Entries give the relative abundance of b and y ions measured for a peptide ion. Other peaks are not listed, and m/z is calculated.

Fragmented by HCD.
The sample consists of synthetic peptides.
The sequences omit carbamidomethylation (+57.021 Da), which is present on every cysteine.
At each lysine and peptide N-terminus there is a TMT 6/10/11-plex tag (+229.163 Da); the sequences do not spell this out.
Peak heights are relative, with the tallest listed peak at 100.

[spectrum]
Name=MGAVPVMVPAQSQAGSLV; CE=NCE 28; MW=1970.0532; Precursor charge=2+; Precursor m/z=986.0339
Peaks
231.170; 1 "y2"
361.211; 2 "b1"
446.261; 3 "y5"
489.269; 6 "b3"
574.320; 2 "y6"
588.338; 45 "b4"
661.352; 2 "y7"
784.459; 12 "b6"
789.410; 1 "y8"
915.499; 22 "b7"
957.500; 27 "y10"
1014.568; 100 "b8"
1056.568; 2 "y11"
1182.658; 5 "b10"
1310.716; 7 "b11"
1383.730; 4 "y14"
1397.748; 3 "b12"
1525.807; 2 "b13"

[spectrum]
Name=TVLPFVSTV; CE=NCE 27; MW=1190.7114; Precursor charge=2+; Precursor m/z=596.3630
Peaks
118.086; 3 "y1"
219.134; 38 "y2"
306.166; 17 "y3"
430.286; 8 "b2"
543.370; 69 "b3"
552.303; 5 "y5"
640.423; 2 "b4"
649.356; 3 "y6"
787.492; 100 "b5"
886.560; 75 "b6"
973.592; 25 "b7"

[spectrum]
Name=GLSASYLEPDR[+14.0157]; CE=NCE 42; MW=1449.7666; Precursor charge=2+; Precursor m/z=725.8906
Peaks
189.135; 100 "y1"
287.192; 18 "b1"
304.162; 2 "y2"
400.276; 9 "b2"
401.214; 30 "y3"
487.308; 12 "b3"
530.257; 3 "y4"
558.345; 11 "b4"
643.341; 2 "y5"
645.377; 24 "b5"
806.404; 1 "y6"
808.440; 16 "b6"
893.436; 1 "y7"
921.524; 7 "b7"
964.473; 2 "y8"
1050.567; 5 "b8"
1164.589; 1 "y10"